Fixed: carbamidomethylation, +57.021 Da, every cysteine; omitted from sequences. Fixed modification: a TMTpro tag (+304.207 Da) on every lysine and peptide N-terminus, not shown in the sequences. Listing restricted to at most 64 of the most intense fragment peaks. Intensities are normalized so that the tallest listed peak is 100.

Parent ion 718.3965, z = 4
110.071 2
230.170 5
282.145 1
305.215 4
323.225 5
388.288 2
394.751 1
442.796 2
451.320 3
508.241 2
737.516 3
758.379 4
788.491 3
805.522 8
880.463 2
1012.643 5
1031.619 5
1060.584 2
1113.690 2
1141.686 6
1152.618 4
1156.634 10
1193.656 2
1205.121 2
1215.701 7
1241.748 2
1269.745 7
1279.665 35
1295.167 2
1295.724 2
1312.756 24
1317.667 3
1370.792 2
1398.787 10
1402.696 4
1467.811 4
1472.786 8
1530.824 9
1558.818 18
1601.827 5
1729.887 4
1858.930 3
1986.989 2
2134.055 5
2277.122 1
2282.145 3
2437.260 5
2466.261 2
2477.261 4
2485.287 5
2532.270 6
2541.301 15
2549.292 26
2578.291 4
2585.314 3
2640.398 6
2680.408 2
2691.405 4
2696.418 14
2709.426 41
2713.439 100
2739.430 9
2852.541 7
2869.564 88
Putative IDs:
- KFQEQECPPSPEPTRK | very strong, 99%
Mods: only the fixed ones
Theoretical neutral mass: 2869.5578 Da
Mass error: -0.3 ppm
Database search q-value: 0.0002
From protein: RCG40097 (Rras2, F7ESH4)
Protein's organism: Rattus norvegicus
Measured neutral mass: 2869.557 Da
Order not shown by the fragments: P9-S10, P11-E12, P13-R15
What each peak is: 1312.756 y9 | 1558.818 b7 | 1398.787 b6 | 1530.824 a7 | 1472.786 y10 | 805.522 y4 | 1215.701 y8 | 1269.745 b5 | 1141.686 b4 | 2134.055 y15 | 1031.619 y6 | 1012.643 b3 | 1601.827 y11 | 1729.887 y12 | 305.215 intact tag | 737.516 b1 | 788.491 y4-NH3 | 1858.930 y13 | 451.320 y1 | 1295.724 y9-NH3 | 1370.792 a6 | 508.241 internal-PPSPE | 1113.690 a4 | 1986.989 y14 | 442.796 b2(2+) | 1241.748 a5 | 282.145 internal-PPS | 394.751 y4-NH3(2+)

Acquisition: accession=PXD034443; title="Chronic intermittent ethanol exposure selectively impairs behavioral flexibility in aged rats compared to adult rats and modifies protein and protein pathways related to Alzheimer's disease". Sample origin: Rattus norvegicus. The sample: material: hippocampus; time: young adult (8 weeks old at start); tmt mix: ethanol gavage and water gavage rats; fraction: 6. The proteins were cleaved with trypsin. Acquisition instrument: Q Exactive HF.